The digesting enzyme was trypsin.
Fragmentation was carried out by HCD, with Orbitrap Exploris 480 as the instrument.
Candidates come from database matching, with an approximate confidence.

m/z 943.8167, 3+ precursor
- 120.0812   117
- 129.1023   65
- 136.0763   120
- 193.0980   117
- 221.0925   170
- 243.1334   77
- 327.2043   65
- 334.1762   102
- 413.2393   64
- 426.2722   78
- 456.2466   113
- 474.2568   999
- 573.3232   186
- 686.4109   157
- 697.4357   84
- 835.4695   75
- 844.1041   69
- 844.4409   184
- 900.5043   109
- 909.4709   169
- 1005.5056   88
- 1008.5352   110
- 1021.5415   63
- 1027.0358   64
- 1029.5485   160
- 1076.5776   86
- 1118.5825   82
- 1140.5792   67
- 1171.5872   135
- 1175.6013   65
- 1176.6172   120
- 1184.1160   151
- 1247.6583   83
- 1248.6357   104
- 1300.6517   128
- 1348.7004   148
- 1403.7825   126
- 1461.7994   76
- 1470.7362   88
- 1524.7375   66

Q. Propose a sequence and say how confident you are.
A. GYIESEVARLGFSDYLEDVLVPTEK 99%

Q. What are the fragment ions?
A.
- 120.0812: Imm-F
- 129.1023: y1-H2O
- 136.0763: Imm-Y
- 193.0980: a2
- 221.0925: b2
- 243.1334: int. IE
- 334.1762: b3
- 456.2466: y4-H2O
- 474.2568: y4
- 573.3232: y5
- 686.4109: y6
- 900.5043: y8
- 1005.5056: b9
- 1029.5485: y9
- 1118.5825: b10
- 1140.5792: y20²⁺
- 1175.6013: b11
- 1184.1160: y21²⁺
- 1248.6357: y22²⁺
- 1524.7375: b14

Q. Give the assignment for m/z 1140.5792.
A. The ion observed at m/z 1140.5792 is y20²⁺. It represents the last 20 residues (EVARLGFSDYLEDVLVPTEK), charge 2+.

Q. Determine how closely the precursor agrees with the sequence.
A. The theoretical m/z is 943.8113, which gives an error of +5.7 ppm.